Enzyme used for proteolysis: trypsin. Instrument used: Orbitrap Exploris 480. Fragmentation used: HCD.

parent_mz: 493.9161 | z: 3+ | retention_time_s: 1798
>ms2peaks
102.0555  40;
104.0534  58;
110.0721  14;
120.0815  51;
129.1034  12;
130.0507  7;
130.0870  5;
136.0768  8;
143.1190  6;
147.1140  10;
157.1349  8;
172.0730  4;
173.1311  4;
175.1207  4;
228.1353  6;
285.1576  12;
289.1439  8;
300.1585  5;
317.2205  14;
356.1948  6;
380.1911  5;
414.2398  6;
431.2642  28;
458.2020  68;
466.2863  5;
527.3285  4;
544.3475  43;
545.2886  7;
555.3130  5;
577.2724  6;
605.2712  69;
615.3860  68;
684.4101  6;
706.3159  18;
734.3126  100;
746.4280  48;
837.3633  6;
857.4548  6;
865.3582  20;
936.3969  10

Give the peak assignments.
{"b6": 734.3126, "b5": 605.2712, "b4": 458.2020, "y6": 615.3860, "imm(M)": 104.0534, "imm(F)": 120.0815, "y7": 746.4280, "y5": 544.3475, "imm(E)": 102.0555, "y4": 431.2642, "b7": 865.3582, "a6": 706.3159, "y3": 317.2205, "int LNG": 285.1576, "y1-H2O": 129.1034, "y1": 147.1140, "b8": 936.3969, "int ALNG": 356.1948, "a7": 837.3633, "int LN": 228.1353, "y8-H2O": 857.4548, "y4-NH3": 414.2398, "a5": 577.2724, "y1-NH3": 130.0870, "int NG": 172.0730}

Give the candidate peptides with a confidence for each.
DRADFEMALNGIK
Reliability: 99%
Other contenders: -

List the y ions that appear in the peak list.
y1, y3, y4, y5, y6 and y7.

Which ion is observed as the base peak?
The signal at m/z 734.3126 is annotated b6: the first 6 residues (DRADFE), charge 1+.